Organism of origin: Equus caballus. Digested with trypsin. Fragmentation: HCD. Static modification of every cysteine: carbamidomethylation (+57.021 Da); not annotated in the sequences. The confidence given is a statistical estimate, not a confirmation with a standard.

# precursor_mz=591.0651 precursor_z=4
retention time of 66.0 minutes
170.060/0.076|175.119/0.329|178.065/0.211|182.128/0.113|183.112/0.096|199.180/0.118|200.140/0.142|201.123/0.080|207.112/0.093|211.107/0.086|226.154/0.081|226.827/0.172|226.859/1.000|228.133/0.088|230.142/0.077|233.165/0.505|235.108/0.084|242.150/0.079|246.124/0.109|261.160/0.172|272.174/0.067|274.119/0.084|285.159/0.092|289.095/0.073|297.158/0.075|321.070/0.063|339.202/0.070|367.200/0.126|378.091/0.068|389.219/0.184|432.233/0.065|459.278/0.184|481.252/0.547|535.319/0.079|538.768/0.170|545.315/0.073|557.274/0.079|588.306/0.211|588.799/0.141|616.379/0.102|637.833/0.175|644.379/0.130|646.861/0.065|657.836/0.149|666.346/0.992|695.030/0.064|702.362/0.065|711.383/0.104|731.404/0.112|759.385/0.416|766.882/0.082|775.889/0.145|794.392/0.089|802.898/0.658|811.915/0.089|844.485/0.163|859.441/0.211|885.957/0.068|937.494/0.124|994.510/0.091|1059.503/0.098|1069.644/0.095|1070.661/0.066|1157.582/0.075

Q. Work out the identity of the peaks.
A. y1 +R = 175.12, y3 +QR = 459.28, y3^2+ = 230.14, y7^2+ = 481.25, y8^2+ +D = 538.77, y9^2+ +V = 588.31, y10^2+ +V = 637.83, y11^2+ +G = 666.35, y12^2+ +W = 759.39, y13^2+ +S = 802.90, y14^2+ +I = 859.44, y16^2+ +GV = 937.49, b2 +FI = 261.16, b3 +Q = 389.22, b5 +VG = 545.32, b6 +V = 644.38, b8 +IS = 844.49, y4-17 = 557.27, y8-17 = 1059.50, y9-18 = 1157.58, y11-17^2+ = 657.84, y13-17^2+ = 794.39, b16-17^2+ = 885.96, a2 = 233.17, a6 = 616.38, internal-IS-18 = 183.11, internal-QV-28 = 200.14, internal-IS = 201.12, internal-QV = 228.13, internal-IQ = 242.15, internal-SW-28 = 246.12, internal-SW = 274.12

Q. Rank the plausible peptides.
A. FIQVGVISWGVVDVCKDQRR (prob. 0.99)

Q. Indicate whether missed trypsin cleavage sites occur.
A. The chain stayed uncut after K16 and R19, which makes 2.